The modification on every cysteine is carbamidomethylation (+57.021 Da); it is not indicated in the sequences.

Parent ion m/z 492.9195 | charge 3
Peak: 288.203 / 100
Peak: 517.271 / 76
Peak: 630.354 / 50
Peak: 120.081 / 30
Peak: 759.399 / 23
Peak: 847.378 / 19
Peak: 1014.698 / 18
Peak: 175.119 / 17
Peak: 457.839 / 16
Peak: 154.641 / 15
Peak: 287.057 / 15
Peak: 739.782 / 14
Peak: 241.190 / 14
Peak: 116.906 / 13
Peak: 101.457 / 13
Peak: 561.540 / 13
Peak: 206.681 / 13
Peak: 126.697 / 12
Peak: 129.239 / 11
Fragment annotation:
175.119,y1 +R
288.203,y2 +L
517.271,y4 +ND
630.354,y5 +L
759.399,y6 +E
120.081,F immonium
Top candidate: DKAQFGAELNDLR (strong)
PTMs: none; Intensity explained: 61%; Bonds covered: 5 of 12; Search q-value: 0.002; Observed mass: 1475.737 Da; Order not shown by the fragments: D1-A7, N10-D11

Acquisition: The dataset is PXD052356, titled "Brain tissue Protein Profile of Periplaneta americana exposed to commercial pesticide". The sample material stems from Periplaneta americana. Proteome of brain tissue from American cockroaches killed by exposure to a commercial pesticide (Laxman Rekha) was profiled to identify proteins expressed under pesticide stress. A single pooled brain lysate from treated insects was analysed. For digestion, trypsin was used. MS/MS on Q Exactive, fragmentation by HCD.